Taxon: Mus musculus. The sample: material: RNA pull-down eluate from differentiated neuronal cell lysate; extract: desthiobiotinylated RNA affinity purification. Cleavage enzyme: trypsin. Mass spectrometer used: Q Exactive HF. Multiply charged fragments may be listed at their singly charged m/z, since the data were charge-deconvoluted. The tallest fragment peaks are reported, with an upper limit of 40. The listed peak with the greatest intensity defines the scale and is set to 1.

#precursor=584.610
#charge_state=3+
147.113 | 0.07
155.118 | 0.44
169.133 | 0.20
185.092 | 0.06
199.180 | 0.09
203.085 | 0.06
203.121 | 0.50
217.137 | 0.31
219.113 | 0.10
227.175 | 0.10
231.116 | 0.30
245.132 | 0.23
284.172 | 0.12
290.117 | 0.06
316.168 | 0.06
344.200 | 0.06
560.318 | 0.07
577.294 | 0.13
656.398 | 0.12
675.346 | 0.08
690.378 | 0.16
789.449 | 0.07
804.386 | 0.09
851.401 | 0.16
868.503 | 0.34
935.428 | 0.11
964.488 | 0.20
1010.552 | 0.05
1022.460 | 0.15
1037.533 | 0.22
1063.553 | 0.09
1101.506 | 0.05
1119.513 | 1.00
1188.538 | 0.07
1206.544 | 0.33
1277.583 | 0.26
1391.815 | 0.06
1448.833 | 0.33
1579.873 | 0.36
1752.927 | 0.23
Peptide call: VMLMASPSMEDLYHK - 99%
Mods: none | Molecular formula: C76H122N18O23S3 | Intensity explained: 54% | Bonds covered: 12 of 14 | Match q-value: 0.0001 | Protein match: Cell division cycle and apoptosis regulator protein 1 (Ccar1, Q8CH18) | Location: 446-460 | Protein's organism: Mus musculus | Stretches of unproven order: V1-M2, L12-Y13
Matched peaks:
- y1, 147.11
- SP internal, 185.09
- MA internal, 203.09
- a2, 203.12
- ML-CO internal, 217.14
- b2, 231.12
- ML internal, 245.13
- y2, 284.17
- MAS internal, 290.12
- LMA internal, 316.17
- b3, 344.20
- y4, 560.32
- y5, 675.35
- y6, 804.39
- y7, 935.43
- y8, 1022.46
- y9-H2O, 1101.51
- y9, 1119.51
- y10-H2O, 1188.54
- y10, 1206.54
- y11, 1277.58